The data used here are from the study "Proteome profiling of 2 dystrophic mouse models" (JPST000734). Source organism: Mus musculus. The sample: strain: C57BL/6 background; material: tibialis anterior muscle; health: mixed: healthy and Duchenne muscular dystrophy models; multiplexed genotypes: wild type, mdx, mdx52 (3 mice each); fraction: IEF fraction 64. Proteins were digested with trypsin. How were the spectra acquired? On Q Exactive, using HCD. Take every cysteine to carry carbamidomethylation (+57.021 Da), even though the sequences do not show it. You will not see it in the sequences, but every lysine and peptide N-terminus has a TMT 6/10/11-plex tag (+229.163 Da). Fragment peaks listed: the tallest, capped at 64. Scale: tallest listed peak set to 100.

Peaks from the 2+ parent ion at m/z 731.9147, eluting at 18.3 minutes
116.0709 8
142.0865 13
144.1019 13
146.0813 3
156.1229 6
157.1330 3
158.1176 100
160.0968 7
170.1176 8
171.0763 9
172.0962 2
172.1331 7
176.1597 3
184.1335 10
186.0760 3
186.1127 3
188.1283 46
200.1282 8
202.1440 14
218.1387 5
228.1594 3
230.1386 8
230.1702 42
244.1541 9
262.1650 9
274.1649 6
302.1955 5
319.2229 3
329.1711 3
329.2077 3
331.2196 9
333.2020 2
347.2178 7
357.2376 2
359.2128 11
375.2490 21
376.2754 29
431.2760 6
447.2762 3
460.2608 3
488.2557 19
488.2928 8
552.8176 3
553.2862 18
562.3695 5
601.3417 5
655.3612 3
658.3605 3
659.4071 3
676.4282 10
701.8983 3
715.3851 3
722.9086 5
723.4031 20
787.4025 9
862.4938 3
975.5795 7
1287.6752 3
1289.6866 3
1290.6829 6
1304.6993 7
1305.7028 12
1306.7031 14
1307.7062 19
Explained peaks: {"intact tag": 230.1702, "a1": 331.2196, "b1": 359.2128, "y1": 376.2754, "a2": 460.2608, "b2": 488.2557, "y7++": 488.2928, "y8++": 552.8176, "b3": 601.3417, "b4": 658.3605, "y4-NH3": 659.4071, "y4": 676.4282, "precursor-H2O++": 722.9086, "precursor-NH3++": 723.4031, "b5": 787.4025, "y6": 862.4938, "y7": 975.5795}
Candidate: EELGEGSRK, 98%
Molecular formula: C56[13C]8H109N15[15N]2O21
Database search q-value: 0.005
Protein: Trimeric intracellular cation channel type A (Tmem38a, Q3TMP8)
Position in protein: 283-291
Taxon: Mus musculus
Neutral mass: 1461.815 Da